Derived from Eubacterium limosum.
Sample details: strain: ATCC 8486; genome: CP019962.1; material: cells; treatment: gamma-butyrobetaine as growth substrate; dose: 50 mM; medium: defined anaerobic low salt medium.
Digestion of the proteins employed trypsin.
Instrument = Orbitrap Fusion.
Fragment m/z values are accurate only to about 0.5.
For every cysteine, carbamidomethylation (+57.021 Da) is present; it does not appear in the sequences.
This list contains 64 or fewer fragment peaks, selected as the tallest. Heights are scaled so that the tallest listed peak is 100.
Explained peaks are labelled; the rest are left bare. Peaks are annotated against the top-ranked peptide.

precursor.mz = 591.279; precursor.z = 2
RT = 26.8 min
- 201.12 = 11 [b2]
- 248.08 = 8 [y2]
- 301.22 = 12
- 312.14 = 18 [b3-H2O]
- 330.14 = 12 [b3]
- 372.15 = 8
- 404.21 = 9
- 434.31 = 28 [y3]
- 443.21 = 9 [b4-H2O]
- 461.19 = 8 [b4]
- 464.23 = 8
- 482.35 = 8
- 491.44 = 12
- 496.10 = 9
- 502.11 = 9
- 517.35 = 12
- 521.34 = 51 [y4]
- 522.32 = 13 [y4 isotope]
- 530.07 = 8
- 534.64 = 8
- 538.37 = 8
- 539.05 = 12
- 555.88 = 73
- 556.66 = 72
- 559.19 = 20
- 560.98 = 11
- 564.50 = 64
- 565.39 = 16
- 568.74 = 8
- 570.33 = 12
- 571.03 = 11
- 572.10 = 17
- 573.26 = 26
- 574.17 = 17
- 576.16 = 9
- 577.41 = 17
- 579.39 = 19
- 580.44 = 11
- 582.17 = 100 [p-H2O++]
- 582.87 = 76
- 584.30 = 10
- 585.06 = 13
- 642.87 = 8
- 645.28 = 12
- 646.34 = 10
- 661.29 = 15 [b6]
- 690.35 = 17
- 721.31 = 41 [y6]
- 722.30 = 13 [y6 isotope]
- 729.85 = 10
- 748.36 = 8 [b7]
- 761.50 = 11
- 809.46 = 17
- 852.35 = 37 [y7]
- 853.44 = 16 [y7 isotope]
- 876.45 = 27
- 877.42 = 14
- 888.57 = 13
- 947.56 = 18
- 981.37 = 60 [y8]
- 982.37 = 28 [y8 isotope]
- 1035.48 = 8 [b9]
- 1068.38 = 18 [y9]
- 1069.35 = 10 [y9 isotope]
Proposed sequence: LSEMEASWTK - near certain
Modified residues: none
Elemental formula: C51H80N12O18S
Calculated monoisotopic mass: 1180.5434 Da
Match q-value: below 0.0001
Measured neutral mass: 1180.543 Da
Order not fixed by the main ion series: E5-A6